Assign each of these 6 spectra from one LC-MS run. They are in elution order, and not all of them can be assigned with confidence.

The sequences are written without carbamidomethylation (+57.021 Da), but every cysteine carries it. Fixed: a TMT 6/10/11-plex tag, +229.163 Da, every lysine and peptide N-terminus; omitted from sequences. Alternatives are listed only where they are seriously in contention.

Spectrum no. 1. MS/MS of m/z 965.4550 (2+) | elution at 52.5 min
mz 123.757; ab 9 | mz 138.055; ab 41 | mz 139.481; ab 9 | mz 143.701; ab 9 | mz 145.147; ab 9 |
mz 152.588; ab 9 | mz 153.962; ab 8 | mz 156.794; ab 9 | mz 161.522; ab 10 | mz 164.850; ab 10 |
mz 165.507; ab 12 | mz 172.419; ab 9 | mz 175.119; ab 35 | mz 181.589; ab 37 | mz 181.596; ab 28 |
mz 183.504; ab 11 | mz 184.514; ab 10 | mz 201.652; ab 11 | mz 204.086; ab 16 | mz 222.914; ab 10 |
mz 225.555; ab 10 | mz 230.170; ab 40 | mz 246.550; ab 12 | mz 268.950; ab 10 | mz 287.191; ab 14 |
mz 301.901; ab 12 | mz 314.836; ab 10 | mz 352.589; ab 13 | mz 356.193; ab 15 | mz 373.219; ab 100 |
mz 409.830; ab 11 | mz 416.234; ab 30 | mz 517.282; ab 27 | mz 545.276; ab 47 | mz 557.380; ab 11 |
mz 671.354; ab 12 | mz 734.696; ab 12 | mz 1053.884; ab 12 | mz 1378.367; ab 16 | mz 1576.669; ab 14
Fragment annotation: nothing assigned
Sequence: unassigned

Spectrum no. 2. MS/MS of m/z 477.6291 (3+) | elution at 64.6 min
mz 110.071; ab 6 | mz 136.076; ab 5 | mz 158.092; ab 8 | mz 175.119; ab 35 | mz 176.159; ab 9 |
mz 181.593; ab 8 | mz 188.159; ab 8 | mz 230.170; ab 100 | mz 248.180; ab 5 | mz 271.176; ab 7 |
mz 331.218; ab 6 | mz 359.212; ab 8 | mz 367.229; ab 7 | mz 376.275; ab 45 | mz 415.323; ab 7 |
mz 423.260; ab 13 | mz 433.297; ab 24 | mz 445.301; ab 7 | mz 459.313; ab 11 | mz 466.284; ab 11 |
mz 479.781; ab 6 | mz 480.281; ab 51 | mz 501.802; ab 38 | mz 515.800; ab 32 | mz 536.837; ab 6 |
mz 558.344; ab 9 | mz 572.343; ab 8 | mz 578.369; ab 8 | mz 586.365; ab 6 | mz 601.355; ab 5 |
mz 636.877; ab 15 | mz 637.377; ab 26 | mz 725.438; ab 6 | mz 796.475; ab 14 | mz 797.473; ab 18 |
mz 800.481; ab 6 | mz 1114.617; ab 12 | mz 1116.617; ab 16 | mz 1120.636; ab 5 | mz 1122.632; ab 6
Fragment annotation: y1-NH3+ at 158.092 | y1+ at 175.119 | tag ion at 230.170 | y2-NH3+ at 271.176 | a1+ at 331.218 | b1+ at 359.212 | b3++ at 423.260 | b4++ at 480.281 | b5++ at 515.800 | y7++ at 536.837 | b6++ at 572.343 | y5+ at 586.365
Sequence: EKENALLR
Certainty: good, 95%

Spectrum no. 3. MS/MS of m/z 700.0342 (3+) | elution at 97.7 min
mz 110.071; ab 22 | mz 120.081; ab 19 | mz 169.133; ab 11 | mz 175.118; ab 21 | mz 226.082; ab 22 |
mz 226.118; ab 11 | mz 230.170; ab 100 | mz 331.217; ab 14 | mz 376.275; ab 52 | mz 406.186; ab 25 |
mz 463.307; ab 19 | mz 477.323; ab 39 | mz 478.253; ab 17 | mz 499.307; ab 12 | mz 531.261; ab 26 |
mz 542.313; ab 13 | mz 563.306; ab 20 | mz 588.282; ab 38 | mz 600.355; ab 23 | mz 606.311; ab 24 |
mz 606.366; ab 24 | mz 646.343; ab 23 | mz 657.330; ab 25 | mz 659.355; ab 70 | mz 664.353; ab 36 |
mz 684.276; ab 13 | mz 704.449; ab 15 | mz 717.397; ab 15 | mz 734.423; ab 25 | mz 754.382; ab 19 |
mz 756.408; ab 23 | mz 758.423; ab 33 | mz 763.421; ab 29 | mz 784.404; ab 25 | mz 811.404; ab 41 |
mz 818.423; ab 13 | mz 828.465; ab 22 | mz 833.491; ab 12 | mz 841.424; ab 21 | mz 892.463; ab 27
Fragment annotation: nothing assigned
Sequence: no reliable match

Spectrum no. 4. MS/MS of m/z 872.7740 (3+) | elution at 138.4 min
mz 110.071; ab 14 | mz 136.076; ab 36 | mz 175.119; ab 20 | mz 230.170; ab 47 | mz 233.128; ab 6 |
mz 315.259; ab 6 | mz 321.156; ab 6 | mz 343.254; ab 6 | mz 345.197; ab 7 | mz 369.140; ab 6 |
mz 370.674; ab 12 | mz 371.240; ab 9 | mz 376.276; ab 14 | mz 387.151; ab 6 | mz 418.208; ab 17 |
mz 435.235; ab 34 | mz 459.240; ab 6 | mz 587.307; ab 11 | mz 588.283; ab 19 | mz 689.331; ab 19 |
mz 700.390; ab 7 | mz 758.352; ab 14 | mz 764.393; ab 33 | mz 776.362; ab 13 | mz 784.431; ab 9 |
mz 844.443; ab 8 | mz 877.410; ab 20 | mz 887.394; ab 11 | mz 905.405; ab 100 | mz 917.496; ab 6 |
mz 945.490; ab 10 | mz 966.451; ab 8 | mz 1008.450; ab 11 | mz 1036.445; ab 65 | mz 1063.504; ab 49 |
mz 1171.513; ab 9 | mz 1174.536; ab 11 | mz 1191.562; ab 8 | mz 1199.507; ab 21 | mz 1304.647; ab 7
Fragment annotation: nothing assigned
Sequence: unassigned

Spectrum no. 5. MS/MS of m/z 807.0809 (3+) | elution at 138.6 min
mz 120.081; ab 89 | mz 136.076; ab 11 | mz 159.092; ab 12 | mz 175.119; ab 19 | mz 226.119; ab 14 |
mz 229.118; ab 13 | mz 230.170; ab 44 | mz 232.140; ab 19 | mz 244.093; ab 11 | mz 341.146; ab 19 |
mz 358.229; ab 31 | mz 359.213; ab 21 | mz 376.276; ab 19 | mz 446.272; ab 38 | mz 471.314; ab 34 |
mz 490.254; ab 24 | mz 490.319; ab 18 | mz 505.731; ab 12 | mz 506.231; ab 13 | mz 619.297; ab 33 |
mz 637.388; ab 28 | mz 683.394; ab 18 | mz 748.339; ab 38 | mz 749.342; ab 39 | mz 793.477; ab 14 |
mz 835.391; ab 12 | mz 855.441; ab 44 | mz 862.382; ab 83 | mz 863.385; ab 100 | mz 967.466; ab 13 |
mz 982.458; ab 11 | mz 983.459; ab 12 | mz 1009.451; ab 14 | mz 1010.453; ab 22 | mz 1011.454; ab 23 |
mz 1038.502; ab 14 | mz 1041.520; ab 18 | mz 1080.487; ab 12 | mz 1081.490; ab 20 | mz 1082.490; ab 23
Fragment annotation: nothing assigned
Sequence: none found

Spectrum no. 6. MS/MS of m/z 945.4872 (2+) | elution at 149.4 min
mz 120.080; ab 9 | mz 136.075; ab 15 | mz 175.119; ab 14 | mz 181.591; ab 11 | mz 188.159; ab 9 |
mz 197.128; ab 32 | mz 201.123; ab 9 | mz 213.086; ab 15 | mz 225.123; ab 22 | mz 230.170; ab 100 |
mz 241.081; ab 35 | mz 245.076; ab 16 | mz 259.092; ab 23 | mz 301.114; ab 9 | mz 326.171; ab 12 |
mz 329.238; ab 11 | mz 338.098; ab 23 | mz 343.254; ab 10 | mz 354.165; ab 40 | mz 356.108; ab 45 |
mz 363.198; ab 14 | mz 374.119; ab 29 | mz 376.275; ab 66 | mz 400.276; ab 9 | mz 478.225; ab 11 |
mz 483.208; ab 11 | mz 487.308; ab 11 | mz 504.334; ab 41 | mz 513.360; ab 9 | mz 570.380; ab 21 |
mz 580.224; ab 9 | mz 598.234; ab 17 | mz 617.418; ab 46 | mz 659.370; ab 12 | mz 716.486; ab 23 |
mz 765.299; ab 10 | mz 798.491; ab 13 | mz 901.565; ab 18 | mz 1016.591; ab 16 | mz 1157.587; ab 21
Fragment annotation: nothing assigned
Sequence: unknown

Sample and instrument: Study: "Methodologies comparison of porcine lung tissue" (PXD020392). organism=Sus scrofa domesticus. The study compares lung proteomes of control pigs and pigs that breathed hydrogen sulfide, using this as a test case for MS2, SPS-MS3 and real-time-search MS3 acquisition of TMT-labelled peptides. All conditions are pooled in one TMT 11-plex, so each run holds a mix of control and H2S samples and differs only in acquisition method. Enzyme used for proteolysis: trypsin. Instrument and fragmentation method: Orbitrap Fusion Lumos, HCD.